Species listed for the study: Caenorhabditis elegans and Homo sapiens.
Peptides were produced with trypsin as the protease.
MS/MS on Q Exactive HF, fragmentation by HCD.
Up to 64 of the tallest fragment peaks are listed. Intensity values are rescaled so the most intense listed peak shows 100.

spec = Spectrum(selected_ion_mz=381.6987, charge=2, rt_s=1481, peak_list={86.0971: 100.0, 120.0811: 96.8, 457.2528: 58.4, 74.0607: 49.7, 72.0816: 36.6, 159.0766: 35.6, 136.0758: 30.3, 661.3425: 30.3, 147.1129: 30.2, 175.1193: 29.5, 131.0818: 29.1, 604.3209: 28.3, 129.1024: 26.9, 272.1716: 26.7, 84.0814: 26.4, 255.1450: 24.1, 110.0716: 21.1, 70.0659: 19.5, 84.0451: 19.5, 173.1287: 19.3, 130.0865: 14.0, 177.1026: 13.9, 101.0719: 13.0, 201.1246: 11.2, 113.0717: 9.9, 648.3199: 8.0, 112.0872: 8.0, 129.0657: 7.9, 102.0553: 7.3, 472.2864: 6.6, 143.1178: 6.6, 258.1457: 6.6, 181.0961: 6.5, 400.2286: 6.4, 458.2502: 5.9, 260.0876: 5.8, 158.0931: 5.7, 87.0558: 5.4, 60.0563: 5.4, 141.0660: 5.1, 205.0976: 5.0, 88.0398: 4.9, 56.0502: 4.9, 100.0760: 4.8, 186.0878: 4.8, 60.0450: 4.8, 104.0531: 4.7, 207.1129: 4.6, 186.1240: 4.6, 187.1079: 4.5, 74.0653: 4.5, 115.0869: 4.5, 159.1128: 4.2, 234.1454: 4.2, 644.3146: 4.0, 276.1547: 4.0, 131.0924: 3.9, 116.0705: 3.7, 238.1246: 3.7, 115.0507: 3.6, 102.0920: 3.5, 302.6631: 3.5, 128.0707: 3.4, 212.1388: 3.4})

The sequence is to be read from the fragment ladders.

With a charge of 2+, the precursor at m/z 381.6987 amounts to 761.383 Da as a neutral molecule.

The y series is read from the C-terminus and starts from water plus a proton (19.018):
y1 175.1193: +156.1015 = R
y2 272.1716: +97.0523 = P
y3 400.2286: +128.0570 = Q
y4 457.2528: +57.0242 = G
y5 604.3209: +147.0681 = F
y6 661.3425: +57.0216 = G
From: last y ion; to: whole peptide (MH+); difference: 101.05 = T

Sequence matched: TGFGQPR (theoretical mass 761.382 Da).

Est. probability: 0.99
Peak identities: 120.0811 = imm. F, 457.2528 = y4, 74.0607 = a1, 159.0766 = b2, 661.3425 = y6, 175.1193 = y1, 131.0818 = a2, 604.3209 = y5, 272.1716 = y2, 255.1450 = y2-NH3, 70.0659 = imm. P, 84.0451 = imm. Q-NH3, 177.1026 = internal GF-CO, 101.0719 = imm. Q, 112.0872 = imm. R-NH3, 400.2286 = y3, 158.0931 = y1-NH3, 141.0660 = b2-H2O, 205.0976 = internal GF, 186.0878 = internal GQ, 644.3146 = y6-NH3, 302.6631 = y5^2